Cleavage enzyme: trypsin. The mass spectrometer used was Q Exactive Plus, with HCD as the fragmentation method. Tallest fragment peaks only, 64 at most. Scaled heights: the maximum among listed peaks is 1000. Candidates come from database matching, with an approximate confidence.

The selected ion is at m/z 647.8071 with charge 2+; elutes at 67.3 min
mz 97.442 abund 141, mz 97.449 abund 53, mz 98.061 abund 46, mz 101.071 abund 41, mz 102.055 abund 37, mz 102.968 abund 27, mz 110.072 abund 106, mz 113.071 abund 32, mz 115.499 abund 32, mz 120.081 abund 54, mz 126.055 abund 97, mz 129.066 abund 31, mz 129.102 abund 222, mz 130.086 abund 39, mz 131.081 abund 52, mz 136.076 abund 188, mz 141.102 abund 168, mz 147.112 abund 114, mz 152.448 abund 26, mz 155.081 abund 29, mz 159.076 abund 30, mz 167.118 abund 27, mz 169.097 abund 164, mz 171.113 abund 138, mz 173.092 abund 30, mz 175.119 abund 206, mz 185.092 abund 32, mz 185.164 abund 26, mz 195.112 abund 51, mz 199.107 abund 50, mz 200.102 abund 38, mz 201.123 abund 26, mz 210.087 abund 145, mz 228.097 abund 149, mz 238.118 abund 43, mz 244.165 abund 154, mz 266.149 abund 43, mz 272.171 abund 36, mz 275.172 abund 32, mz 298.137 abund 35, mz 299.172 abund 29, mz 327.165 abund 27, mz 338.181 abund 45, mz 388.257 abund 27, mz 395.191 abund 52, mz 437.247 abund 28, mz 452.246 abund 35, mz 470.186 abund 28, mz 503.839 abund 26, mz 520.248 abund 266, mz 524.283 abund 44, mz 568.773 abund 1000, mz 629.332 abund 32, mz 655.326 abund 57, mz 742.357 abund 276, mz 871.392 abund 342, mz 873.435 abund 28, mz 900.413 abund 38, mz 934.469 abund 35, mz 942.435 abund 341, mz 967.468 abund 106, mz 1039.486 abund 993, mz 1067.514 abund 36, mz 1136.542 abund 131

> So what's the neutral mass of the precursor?
With 1.00728 as the proton mass, (m/z − 1.00728) × 2 = 1293.600 Da.

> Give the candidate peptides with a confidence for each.
1) ASPPAESMSVYR	99%

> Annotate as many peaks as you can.
568.773  y10^2
1039.486  y9
871.392  y7
942.435  y8
742.357  y6
520.248  y9^2
175.119  y1
136.076  imm(Y)
141.102  internal PA-28
169.097  internal PA
1136.542  y10
655.326  y5
131.081  a2
395.191  internal PPAE
195.112  internal PP
338.181  y2
524.283  y4
238.118  b3-18
266.149  internal PPA
102.055  imm(E)
185.092  internal SP
159.076  b2
437.247  y3
167.118  internal PP-28

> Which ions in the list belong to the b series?
b2.

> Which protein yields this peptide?
Protein TANC2 (Tanc2, A2A690), residues 1548 to 1559.

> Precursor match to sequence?
The error is -2.1 ppm relative to the theoretical m/z of 647.8084.

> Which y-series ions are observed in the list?
y1, y2, y3, y4, y5, y6, y7, y8, y9 and y10.